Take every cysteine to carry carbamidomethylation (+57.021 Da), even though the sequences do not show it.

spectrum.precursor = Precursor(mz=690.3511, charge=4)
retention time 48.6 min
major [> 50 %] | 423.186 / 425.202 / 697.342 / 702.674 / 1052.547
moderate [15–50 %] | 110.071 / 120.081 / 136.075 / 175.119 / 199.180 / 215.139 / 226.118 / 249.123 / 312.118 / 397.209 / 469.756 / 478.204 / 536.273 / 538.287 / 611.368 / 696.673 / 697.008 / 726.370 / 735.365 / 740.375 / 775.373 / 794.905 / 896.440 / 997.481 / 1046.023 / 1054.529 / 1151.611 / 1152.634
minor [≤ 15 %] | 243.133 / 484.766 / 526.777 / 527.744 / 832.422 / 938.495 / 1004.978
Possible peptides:
1. Q(deam)AELLLPGAEFHHYVGGPTETHVVR: strong
Formula: C125H188N34O37; Calculated mass: 2757.3875 Da; Cleavages seen: 8 of 24; Source protein: Tripeptidyl-peptidase 1 (TPP1, O14773); Organism: Homo sapiens
Fragment annotation:
mz,ion
425.202,b4-H2O
697.342,y19 3+
1052.547,y10
538.287,b5-H2O
312.118,b3-H2O
1151.611,y11
120.081,Imm-F
794.905,y14 2+
110.071,Imm-H
726.370,y13 2+
611.368,y5
136.075,Imm-Y
469.756,y8 2+
175.119,y1
215.139,internal EL-CO
226.118,internal PGA
526.777,y10 2+
938.495,y8
243.133,internal EL

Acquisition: The sample derives from Homo sapiens. Digestion of the proteins employed trypsin. Ions fragmented via HCD.